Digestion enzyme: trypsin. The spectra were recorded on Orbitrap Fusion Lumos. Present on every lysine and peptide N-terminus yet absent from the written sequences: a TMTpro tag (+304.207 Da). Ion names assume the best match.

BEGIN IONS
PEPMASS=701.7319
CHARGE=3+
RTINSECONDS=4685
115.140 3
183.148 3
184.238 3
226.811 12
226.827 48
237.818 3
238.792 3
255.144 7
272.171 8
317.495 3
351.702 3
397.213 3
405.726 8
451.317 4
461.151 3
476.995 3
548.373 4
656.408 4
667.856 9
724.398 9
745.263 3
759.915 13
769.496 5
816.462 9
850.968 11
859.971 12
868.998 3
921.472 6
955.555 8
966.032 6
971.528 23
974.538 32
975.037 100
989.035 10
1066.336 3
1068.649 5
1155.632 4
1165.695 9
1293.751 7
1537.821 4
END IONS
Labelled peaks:
272.171 → y(2)
656.408 → y(6)
769.496 → y(7)
955.555 → y(9)
1068.649 → y(10)
1165.695 → y(11)
1293.751 → y(12)
405.726 → b(4)^2
667.856 → b(9)^2
724.398 → b(10)^2
759.915 → b(11)^2
816.462 → b(12)^2
859.971 → b(13)^2
255.144 → y(2)-NH3
397.213 → b(4)-NH3^2
921.472 → b(5)-NH3
850.968 → b(13)-H2O^2
Match: SFRDQPLGELALSIPR
Confidence: probable
Mods: only the fixed ones; Precursor mass error: -3.3 ppm; Share of listed intensity explained: 32%; Bond coverage: 10 of 15; Precursor neutral mass: 2102.174 Da; Order not fixed by the main ion series: S1-D4, G8-E9, P15-R16